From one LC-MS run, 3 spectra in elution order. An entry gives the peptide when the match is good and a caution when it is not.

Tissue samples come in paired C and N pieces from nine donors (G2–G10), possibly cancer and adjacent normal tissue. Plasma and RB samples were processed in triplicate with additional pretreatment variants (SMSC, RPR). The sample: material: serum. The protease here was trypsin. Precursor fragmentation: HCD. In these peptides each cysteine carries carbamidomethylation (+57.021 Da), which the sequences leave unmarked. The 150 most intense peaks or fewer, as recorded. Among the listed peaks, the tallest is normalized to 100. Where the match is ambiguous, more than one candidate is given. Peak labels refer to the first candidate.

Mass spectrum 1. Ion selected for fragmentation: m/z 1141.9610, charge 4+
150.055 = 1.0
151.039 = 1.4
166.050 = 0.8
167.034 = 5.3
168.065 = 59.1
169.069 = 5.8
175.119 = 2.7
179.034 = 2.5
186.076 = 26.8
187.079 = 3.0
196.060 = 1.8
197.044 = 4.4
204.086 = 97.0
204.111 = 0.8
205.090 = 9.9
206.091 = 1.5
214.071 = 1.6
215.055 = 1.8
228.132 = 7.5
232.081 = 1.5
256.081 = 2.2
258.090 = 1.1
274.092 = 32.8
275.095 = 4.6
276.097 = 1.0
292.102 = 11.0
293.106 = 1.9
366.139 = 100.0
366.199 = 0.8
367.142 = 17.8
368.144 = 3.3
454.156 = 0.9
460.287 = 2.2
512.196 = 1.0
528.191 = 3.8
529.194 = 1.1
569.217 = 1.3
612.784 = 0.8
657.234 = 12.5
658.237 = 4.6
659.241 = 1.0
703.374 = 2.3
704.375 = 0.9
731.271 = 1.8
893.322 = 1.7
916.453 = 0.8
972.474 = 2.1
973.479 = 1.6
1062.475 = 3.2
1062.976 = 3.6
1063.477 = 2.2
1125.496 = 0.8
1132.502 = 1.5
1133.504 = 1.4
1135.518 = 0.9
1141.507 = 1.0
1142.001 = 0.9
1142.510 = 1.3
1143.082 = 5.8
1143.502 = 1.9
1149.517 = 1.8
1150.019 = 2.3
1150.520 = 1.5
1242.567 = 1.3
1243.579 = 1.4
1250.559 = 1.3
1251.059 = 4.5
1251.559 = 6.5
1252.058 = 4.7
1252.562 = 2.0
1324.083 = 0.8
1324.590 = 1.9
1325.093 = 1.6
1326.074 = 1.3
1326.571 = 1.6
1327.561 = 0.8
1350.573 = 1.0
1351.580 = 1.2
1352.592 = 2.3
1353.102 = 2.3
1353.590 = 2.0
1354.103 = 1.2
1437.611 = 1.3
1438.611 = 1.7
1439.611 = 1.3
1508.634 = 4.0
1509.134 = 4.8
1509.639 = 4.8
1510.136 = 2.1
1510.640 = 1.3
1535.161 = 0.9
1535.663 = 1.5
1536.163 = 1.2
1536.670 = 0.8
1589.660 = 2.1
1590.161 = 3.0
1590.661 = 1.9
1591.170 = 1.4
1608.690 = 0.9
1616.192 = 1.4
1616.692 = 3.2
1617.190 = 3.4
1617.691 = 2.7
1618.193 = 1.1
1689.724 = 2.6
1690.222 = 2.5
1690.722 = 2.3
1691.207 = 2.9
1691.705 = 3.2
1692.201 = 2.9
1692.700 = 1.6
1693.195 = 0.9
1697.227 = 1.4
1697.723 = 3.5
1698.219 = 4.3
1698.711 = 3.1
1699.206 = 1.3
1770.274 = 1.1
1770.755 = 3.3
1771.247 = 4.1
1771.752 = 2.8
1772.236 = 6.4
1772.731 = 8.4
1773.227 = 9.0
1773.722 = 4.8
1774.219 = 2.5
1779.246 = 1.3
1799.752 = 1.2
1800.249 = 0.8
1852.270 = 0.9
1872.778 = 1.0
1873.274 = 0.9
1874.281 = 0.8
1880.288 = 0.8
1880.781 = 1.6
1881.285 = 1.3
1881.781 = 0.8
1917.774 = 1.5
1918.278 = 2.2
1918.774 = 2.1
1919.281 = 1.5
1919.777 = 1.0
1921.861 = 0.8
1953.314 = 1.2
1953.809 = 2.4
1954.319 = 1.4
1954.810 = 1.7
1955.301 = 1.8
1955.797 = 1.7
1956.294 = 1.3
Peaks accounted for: nothing assigned
Ranked matches: no reliable match
Observed mass: 4563.815 Da

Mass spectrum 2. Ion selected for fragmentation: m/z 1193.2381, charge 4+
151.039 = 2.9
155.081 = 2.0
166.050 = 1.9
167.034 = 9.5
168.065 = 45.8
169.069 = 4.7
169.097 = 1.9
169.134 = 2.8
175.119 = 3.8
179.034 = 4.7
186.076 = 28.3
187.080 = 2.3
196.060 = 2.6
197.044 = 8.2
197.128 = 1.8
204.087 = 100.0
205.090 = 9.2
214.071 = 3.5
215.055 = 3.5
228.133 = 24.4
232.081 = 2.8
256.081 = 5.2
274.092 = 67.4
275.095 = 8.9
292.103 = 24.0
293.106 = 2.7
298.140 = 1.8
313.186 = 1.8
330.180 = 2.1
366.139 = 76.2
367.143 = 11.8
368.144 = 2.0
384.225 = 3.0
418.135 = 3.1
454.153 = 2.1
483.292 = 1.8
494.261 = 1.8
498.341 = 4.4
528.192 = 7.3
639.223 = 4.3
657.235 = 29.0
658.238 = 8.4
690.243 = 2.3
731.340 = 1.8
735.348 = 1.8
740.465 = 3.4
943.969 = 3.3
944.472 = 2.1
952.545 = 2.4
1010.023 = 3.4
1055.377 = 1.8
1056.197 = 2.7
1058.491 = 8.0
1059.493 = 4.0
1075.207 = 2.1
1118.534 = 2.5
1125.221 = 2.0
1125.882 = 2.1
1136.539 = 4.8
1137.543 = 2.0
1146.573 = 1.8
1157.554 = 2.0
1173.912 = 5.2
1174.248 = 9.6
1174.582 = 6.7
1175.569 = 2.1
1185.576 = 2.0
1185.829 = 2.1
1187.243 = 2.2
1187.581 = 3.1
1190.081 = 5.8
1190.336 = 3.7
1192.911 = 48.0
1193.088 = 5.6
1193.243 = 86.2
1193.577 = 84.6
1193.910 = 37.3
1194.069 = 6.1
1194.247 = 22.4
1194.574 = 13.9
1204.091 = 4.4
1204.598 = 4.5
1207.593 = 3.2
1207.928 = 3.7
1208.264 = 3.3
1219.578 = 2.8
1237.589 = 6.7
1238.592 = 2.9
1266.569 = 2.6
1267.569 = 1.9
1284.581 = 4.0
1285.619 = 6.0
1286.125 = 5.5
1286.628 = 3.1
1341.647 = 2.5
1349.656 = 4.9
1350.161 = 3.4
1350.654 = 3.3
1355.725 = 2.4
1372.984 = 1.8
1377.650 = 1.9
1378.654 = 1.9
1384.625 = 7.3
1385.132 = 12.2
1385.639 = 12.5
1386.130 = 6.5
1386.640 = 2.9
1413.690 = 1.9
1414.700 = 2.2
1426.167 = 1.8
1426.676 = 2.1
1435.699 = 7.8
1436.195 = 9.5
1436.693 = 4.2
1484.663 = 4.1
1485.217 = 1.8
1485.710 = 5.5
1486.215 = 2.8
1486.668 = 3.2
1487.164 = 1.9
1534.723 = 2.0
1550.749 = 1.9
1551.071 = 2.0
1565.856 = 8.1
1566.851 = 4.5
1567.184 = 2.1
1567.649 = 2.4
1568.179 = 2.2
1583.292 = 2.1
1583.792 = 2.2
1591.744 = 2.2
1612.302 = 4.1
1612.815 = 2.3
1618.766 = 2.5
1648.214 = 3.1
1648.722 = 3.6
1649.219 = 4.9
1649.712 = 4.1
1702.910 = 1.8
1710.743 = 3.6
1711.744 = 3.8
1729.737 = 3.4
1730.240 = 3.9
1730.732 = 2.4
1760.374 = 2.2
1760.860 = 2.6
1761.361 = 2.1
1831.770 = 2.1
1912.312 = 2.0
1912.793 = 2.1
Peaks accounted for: 204.09 = HexNAc, 1193.24 = precursor++++, 366.14 = HexHexNAc, 274.09 = NeuAc-H2O, 168.07 = HexNAc-2H2O, 657.24 = HexHexNAcNeuAc, 186.08 = HexNAc-H2O, 292.10 = NeuAc, 1385.64 = Y1++ iso2, 1385.13 = Y1++ iso1, 367.14 = HexHexNAc iso1, 205.09 = HexNAc iso1, 275.10 = NeuAc-H2O iso1, 658.24 = HexHexNAcNeuAc iso1, 1384.63 = Y1++, 528.19 = Hex2HexNAc, 1386.13 = Y1++ iso3, 1649.22 = Y4++ iso2, 169.07 = HexNAc-2H2O iso1, 1649.71 = Y4++ iso3, 1284.58 = b_11+, 175.12 = y_1+, 1711.74 = b_15+ iso1, 1648.72 = Y4++ iso1, 1710.74 = b_15+, 1648.21 = Y4++, 384.23 = b_4+, 169.13 = int VP-CO, 293.11 = NeuAc iso1, 1266.57 = b_11-H2O+, 187.08 = HexNAc-H2O iso1, 368.14 = HexHexNAc iso2, 1267.57 = b_11-H2O+ iso1, 313.19 = b_3+, 197.13 = int VP, 483.29 = b_5+
Ranked matches:
#1 ALQAVYSM[Oxidation]MSWPDDVPPEGWN[Glycan:HexNAc4Hex5NeuAc2]R: 90%
Modified residues: oxidation on M8 and an N-glycan of composition HexNAc4Hex5NeuAc2 on N21
Molecular formula: C198H301N35O96S2
Observed mass: 4768.923 Da

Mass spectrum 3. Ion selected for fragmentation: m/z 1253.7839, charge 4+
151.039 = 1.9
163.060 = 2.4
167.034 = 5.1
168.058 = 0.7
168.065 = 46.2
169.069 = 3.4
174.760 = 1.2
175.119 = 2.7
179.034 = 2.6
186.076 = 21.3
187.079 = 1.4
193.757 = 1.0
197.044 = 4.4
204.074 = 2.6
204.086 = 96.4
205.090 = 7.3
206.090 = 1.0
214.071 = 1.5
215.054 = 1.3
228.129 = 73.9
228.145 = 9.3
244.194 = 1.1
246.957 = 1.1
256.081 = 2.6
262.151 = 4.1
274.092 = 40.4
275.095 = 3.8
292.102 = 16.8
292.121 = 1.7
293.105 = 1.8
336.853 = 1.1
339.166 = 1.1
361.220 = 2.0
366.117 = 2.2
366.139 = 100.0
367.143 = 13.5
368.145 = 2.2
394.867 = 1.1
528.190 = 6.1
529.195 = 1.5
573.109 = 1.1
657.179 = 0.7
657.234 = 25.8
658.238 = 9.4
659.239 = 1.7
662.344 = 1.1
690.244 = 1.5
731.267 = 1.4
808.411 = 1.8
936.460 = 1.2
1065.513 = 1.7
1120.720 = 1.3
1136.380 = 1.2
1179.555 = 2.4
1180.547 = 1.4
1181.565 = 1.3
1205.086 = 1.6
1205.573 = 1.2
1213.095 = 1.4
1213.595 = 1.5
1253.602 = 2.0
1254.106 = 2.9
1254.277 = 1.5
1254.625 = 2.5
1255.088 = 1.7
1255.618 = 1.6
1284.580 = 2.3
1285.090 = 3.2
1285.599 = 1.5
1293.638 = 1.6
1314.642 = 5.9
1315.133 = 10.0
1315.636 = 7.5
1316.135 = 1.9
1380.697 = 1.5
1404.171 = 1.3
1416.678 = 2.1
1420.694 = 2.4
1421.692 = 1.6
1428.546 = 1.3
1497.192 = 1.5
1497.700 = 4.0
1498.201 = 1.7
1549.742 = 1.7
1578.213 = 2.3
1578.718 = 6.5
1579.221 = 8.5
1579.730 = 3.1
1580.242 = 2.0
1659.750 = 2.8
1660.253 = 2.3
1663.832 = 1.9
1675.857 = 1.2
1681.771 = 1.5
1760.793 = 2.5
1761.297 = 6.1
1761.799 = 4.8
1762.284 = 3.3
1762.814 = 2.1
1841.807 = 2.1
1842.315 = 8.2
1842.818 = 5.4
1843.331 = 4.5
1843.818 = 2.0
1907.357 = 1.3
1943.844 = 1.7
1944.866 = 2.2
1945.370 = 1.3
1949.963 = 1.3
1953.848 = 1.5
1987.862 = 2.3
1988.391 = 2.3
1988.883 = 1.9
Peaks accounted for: 366.14 = HexHexNAc, 204.09 = HexNAc, 168.07 = HexNAc-2H2O, 274.09 = NeuAc-H2O, 657.23 = HexHexNAcNeuAc, 186.08 = HexNAc-H2O, 292.10 = NeuAc, 367.14 = HexHexNAc iso1, 1315.13 = Y1++ iso1, 658.24 = HexHexNAcNeuAc iso1, 1315.64 = Y1++ iso2, 205.09 = HexNAc iso1, 528.19 = Hex2HexNAc, 1314.64 = Y1++, 262.15 = y_2+, 1497.70 = Y3++ iso1, 275.10 = NeuAc-H2O iso1, 169.07 = HexNAc-2H2O iso1, 175.12 = y_1+, 1420.69 = y_11+, 1179.56 = y_9+, 368.15 = HexHexNAc iso2, 361.22 = y_3+, 1316.14 = Y1++ iso3, 293.11 = NeuAc iso1, 808.41 = y_6+, 1498.20 = Y3++ iso2, 1065.51 = y_8+, 659.24 = HexHexNAcNeuAc iso2, 1549.74 = y_12+, 1421.69 = y_11+ iso1, 1497.19 = Y3++, 529.20 = Hex2HexNAc iso1, 1213.60 = Y0++ iso1, 187.08 = HexNAc-H2O iso1, 1213.10 = Y0++, 1949.96 = y_16+
Ranked matches:
#1 M[Oxidation]LNTSSLLEQLNEQFNWVSR carrying about 2587 Da of N-glycan of unsettled composition: 90%
Observed mass: 5011.106 Da